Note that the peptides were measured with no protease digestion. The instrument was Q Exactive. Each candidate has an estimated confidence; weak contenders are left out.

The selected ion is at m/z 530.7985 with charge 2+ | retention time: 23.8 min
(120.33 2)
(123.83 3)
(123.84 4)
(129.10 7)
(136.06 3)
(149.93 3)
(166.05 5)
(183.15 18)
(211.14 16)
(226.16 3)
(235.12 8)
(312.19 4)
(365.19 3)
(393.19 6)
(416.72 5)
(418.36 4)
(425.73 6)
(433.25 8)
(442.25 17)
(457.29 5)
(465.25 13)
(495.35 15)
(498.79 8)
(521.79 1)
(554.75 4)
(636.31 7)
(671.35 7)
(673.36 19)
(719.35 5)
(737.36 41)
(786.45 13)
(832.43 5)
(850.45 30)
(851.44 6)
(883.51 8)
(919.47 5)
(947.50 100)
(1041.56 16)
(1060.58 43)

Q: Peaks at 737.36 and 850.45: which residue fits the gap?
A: They sit 113.09 apart, and that matches leucine or isoleucine (L/I) (residue mass 113.08).

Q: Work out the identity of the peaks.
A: 166.05 y1, 393.19 y3, 737.36 y6, 850.45 y7, 425.73 y7++, 947.50 y8, 211.14 b2, 457.29 y4-CH4SO, 673.36 y6-CH4SO, 719.35 y6-H2O, 786.45 y7-CH4SO, 832.43 y7-H2O, 416.72 y7-H2O++, 465.25 y8-H2O++, 183.15 a2, 498.79 p-CH4SO++, 521.79 p-H2O++, 1060.58 p, 312.19 internal PLT

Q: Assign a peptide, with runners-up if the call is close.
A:
1) LPLTDKARM(ox) (very strong)

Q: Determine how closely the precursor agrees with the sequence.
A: That is an error of +7.3 ppm, since the calculated m/z is 530.7946.